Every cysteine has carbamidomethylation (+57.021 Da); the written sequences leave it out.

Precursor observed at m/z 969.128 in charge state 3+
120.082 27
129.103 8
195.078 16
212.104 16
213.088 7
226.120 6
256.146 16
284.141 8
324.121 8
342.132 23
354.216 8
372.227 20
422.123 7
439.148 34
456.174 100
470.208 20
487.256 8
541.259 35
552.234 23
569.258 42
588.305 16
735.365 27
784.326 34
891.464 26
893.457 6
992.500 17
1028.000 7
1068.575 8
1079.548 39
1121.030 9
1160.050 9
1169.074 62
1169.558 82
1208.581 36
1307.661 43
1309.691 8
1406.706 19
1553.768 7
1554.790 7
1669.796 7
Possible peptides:
1) NPEDIPWGEAGADFVVESTGVFTDKD[Dehydrated]K (85%)
Molecular formula: C130H189N31O45 | Theoretical neutral mass: 2904.3454 Da | Share of listed intensity explained: 76% | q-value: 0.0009 | Observed mass: 2904.362 Da | Order not shown by the fragments: N1-P2, E3-D4, P6-D13, G20-V21, K25-K27
Peak annotations:
  120.08 imm. F
  129.10 y1-H2O
  195.08 b2-NH3
  212.10 b2
  226.12 y2-H2O
  256.15 int PW-CO
  284.14 int PW
  324.12 b3-NH3
  342.13 int PED
  354.22 y3-H2O
  372.23 y3
  439.15 b4-NH3
  456.17 b4
  470.21 int PWGE
  487.26 y4
  552.23 b5-NH3
  569.26 b5
  588.31 y5
  735.37 y6
  891.46 y8
  992.50 y9
  1079.55 y10
  1160.05 y22-H2O++
  1169.07 y22++
  1208.58 y11
  1307.66 y12
  1406.71 y13
  1553.77 y14

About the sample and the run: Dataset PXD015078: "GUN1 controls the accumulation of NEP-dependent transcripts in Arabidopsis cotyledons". The origin of the sample is Arabidopsis thaliana. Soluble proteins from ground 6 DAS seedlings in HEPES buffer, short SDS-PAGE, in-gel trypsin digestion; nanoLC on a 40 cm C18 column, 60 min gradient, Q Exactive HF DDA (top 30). Recorded for this sample: strain: Col-0; genotype: wild type; material: seedlings (cotyledons); treatment: lincomycin; time: 6 days after sowing; extract: soluble protein fraction. The digest was prepared with trypsin.